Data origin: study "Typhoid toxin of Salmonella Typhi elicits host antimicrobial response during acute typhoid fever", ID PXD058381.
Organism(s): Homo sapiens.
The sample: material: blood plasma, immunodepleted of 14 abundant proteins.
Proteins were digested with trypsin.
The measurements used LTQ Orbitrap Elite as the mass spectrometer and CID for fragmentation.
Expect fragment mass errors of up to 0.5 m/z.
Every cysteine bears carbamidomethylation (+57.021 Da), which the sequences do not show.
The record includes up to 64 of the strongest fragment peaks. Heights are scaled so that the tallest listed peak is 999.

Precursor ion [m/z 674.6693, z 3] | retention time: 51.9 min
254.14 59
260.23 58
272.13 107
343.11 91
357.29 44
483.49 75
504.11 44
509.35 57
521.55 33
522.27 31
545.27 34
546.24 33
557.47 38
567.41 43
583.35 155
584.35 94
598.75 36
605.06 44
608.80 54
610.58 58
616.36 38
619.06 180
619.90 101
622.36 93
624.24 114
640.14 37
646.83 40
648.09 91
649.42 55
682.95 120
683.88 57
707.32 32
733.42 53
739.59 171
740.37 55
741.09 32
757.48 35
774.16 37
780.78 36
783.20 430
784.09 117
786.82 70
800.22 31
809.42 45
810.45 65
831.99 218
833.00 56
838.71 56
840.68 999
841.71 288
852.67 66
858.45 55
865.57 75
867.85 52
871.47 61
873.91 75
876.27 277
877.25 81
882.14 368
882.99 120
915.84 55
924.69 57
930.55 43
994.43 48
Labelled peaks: 260.23 [y2 +LK], 809.42 [y7], 583.35 [y10(2+) +SLR], 619.06 [y11(2+) +A], 682.95 [y12(2+) +Q], 739.59 [y13(2+) +L], 783.20 [y14(2+) +S], 840.68 [y15(2+) +D], 876.27 [y16(2+) +A], 622.36 [y17(3+) +N], 272.13 [b2 +(+27.99)-EN], 343.11 [b3 +A], 545.27 [b5 +DS], 882.14 [b16(2+)], 254.14 [b2-18]
Best match: (+27.99)-ENADSLQASLRPHADELK (85%)
Elemental formula: C84H136N26O32
Calculated mass: 2020.9814 Da
Error: +2.3 ppm
Explained intensity: 50%
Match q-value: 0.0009
From protein: Apolipoprotein A-IV (APOA4, P06727)
Protein positions: 170-187
Protein's organism: Homo sapiens
Measured neutral mass: 2020.986 Da